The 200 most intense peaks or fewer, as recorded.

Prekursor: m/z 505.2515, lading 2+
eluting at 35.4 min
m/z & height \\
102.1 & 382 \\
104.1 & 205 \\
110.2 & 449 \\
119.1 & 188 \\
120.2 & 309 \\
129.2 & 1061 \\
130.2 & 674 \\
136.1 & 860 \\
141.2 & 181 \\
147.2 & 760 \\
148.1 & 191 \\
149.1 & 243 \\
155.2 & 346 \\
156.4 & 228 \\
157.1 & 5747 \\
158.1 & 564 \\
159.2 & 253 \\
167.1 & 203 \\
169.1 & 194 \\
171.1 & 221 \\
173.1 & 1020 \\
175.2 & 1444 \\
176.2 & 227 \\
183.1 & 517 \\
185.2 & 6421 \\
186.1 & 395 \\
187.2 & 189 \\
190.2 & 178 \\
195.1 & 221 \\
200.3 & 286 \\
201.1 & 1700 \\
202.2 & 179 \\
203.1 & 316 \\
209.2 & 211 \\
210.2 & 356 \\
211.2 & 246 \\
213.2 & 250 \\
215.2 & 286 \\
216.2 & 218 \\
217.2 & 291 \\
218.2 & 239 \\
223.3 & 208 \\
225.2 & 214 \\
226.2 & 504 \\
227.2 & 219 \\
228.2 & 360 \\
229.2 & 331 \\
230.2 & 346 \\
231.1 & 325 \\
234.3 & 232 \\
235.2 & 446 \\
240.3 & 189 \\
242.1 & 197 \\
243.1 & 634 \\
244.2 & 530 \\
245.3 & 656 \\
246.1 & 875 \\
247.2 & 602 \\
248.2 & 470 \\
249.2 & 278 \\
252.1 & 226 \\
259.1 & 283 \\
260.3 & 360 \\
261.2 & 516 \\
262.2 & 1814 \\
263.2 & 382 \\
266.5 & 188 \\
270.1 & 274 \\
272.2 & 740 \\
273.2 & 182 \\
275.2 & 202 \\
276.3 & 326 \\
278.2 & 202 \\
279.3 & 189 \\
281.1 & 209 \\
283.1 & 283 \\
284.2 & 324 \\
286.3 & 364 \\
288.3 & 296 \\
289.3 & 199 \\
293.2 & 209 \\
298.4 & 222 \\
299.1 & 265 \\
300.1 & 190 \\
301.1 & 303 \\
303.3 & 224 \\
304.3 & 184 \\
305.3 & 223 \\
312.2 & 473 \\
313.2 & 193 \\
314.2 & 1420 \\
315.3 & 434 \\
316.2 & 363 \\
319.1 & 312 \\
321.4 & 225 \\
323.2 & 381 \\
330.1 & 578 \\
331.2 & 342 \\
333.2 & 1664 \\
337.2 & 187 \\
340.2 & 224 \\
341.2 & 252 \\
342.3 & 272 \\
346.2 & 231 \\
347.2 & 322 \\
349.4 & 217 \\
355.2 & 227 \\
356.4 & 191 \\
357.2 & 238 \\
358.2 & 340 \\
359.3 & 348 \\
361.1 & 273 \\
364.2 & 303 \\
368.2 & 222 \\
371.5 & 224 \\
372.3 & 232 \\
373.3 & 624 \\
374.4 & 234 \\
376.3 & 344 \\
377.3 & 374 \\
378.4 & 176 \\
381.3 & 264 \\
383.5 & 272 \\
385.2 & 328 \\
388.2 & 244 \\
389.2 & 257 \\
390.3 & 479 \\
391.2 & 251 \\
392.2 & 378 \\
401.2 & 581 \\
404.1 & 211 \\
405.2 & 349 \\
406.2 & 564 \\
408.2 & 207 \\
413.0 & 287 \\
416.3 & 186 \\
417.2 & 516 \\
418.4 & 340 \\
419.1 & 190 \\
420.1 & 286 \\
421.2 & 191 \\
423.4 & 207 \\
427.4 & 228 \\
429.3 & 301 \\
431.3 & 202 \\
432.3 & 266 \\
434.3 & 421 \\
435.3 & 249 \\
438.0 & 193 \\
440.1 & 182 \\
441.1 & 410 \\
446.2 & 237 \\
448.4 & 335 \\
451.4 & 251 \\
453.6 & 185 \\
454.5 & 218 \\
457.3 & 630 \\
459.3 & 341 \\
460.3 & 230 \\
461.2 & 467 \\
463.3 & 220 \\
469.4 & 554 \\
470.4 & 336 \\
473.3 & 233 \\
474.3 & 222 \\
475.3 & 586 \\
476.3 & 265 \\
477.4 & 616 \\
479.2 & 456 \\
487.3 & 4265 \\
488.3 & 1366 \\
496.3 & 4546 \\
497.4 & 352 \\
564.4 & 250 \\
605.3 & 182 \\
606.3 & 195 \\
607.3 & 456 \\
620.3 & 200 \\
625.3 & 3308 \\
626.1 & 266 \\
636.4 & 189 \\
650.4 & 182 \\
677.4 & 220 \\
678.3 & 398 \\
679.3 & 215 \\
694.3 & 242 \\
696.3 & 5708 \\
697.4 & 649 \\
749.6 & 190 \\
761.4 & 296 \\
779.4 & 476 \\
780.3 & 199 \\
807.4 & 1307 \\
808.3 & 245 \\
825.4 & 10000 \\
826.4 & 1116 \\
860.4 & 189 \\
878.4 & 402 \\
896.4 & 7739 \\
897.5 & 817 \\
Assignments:
175.2 y1 +R
262.2 y2 +S
333.2 y3 +A
625.3 y5 +EY
696.3 y6 +A
825.4 y7 +E
896.4 y8 +A
185.2 b2 +IA
314.2 b3 +E
385.2 b4 +A
677.4 b6 +EY
167.1 b2-H2O
157.1 a2 or y1-H2O
807.4 y7-H2O or a8
136.1 imm(Y)
626.1 y5 isotope
697.4 y6 isotope
826.4 y7 isotope
897.5 y8 isotope
Top hit: IAEAEYASR (confidence 99%)
Modifications: none; Elemental formula: C43H68N12O16; Matched intensity: 43%; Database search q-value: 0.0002; Source protein: Putative DNA-directed RNA polymerase beta' subunit (SPN3US_0035, G5DEC8); Taxon: Salmonella phage; Measured neutral mass: 1008.488 Da

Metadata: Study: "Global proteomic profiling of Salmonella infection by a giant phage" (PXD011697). The sample originates from Salmonella phage SPN3US. For digestion, trypsin was used. Data were collected on Orbitrap Fusion Lumos. Expect fragment mass errors of up to 0.5 m/z.